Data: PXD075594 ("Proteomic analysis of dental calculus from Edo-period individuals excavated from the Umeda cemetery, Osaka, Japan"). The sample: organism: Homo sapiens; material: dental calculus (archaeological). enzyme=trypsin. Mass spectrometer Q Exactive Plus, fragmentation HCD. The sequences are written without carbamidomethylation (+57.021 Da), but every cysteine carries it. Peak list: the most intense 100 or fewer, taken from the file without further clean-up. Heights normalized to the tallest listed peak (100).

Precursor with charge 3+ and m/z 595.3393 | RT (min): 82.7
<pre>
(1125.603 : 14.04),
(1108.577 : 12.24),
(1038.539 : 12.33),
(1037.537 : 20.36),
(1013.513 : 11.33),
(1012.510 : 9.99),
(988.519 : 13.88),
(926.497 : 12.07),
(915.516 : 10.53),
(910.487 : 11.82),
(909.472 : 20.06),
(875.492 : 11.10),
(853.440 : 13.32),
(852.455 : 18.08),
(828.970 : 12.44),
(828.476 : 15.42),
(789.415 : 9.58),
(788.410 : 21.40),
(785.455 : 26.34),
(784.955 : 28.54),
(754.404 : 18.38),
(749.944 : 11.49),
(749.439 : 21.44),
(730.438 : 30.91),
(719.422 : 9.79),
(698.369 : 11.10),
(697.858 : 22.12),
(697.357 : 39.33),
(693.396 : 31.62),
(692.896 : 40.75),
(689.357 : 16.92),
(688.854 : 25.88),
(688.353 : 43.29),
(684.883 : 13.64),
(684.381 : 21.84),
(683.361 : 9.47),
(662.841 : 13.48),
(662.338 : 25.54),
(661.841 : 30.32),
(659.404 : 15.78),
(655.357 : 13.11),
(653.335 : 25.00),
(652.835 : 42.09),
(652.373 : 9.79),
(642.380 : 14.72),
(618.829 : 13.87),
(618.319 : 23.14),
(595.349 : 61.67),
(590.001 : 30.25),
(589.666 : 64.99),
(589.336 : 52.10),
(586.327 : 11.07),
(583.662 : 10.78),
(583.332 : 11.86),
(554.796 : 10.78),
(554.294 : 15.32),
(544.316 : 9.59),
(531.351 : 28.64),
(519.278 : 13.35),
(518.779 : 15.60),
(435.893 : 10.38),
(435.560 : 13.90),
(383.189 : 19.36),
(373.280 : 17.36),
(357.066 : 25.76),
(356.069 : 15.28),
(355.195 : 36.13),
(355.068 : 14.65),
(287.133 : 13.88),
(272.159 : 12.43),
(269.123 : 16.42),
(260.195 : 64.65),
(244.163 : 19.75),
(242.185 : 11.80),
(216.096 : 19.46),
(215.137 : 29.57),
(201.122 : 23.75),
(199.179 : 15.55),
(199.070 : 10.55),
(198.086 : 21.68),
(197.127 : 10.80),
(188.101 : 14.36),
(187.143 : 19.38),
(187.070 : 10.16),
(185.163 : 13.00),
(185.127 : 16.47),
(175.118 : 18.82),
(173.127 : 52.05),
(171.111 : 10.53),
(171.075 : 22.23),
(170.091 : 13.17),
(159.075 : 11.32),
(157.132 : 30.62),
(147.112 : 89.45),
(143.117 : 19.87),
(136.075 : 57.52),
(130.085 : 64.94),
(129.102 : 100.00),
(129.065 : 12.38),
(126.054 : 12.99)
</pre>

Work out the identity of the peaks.
147.112 y1, 260.195 y2, 373.280 y3, 187.143 y3²⁺, 531.351 y5, 659.404 y6, 730.438 y7, 915.516 y9, 692.896 y13²⁺, 749.439 y14²⁺, 784.955 y15²⁺, 828.476 y16²⁺, 216.096 b2, 287.133 b3, 926.497 b9, 1125.603 b11, 129.102 y1-H2O, 130.085 y1-NH3, 242.185 y2-H2O, 642.380 y6-NH3, 684.381 y13-NH3²⁺, 198.086 b2-H2O, 199.070 b2-NH3, 269.123 b3-H2O, 383.189 b4-NH3, 652.373 b6-NH3, 852.455 b8-NH3, 909.472 b9-NH3, 1037.537 b10-NH3, 518.779 b10-H2O²⁺, 1108.577 b11-NH3, 554.294 b11-H2O²⁺, 618.319 b12-H2O²⁺, 661.841 b13-H2O²⁺, 697.357 b14-H2O²⁺, 754.404 b15-NH3²⁺, 188.101 a2, 589.336 precursor-H2O³⁺, 589.666 precursor-NH3³⁺, 157.132 AI-CO internal, 159.075 SA internal, 185.127 AI internal, 187.070 EG internal, 272.159 SAI internal, 519.278 b10-H2O²⁺ 13C, 554.796 b11-H2O²⁺ 13C, 590.001 precursor-NH3³⁺ 13C, 662.338 b13-H2O²⁺ 13C, 662.841 b13-H2O²⁺ 13C2, 684.883 y13-NH3²⁺ 13C, 693.396 y13²⁺ 13C, 697.858 b14-H2O²⁺ 13C, 749.944 y14²⁺ 13C, 785.455 y15²⁺ 13C, 828.970 y16²⁺ 13C, 1038.539 b10-NH3 13C

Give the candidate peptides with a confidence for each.
QSAILRAEGQAQSAILK (prob. 99%)

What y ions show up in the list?
y1, y2, y3, y5, y6, y7, y9, y13, y14, y15 and y16.